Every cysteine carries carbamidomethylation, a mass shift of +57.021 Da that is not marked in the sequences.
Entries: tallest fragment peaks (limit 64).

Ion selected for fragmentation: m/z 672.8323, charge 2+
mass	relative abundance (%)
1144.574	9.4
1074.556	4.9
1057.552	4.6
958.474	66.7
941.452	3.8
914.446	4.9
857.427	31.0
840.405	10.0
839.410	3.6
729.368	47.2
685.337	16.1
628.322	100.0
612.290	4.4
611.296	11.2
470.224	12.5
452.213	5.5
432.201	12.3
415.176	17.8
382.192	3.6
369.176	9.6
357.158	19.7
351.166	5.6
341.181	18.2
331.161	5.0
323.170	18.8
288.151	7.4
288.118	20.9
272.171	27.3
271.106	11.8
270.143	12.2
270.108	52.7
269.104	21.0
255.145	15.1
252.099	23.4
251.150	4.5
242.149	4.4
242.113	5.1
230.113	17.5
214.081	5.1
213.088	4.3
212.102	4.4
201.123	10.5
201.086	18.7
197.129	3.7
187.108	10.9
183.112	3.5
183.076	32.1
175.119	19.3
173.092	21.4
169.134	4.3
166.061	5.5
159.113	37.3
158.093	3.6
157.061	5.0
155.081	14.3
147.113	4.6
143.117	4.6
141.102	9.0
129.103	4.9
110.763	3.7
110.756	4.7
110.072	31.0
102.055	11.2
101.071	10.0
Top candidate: EASVTQTPVCPR (confident)
Chemical formula: C55H93N17O20S; Monoisotopic mass: 1343.6503 Da; Error: -0.2 ppm; Explained intensity: 72%; Backbone bonds with an ion: 9 of 11; Source protein: Collagen alpha-1(VII) chain (COL7A1, Q02388); Protein's organism: Homo sapiens; Measured neutral mass: 1343.650 Da; Cleavage: one end was not made by the enzyme
Marked peaks:
imm. Q 101.071
a1 102.055
y1-NH3 158.093
int(SV-CO) 159.113
int(PV-CO) 169.134
a2 173.092
y1 175.119
b2-H2O 183.076
int(VT-H2O) 183.112
int(SV) 187.108
int(PV) 197.129
b2 201.086
int(VT) 201.123
int(TQ-H2O) 212.102
int(TQ) 230.113
y2-NH3 255.145
b3-H2O 270.108
y2 272.171
b3 288.118
int(TQT) 331.161
int(PVC) 357.158
b4-H2O 369.176
y3-NH3 415.176
y3 432.201
b5-H2O 470.224
y5-NH3 611.296
y5 628.322
y6 729.368
y7-H2O 839.410
y7-NH3 840.405
y7 857.427
y8-NH3 941.452
y8 958.474
y9 1057.552
y10 1144.574

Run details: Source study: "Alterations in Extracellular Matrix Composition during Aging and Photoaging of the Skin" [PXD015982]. Sample origin: Homo sapiens. The study examines how intrinsic aging and photoaging change the proteomic composition of the human dermal extracellular matrix. Skin from six donors in two groups (likely young and aged) was sampled at the hip, the inner arm (sun-protected) and the forearm (sun-exposed). Each sample was split into sequential cellular, soluble ECM and insoluble ECM fractions, which were analysed separately. Conditions of this sample: material: skin, inner arm (sun-protected). Proteins were digested with trypsin. Instrument | LTQ Orbitrap Velos.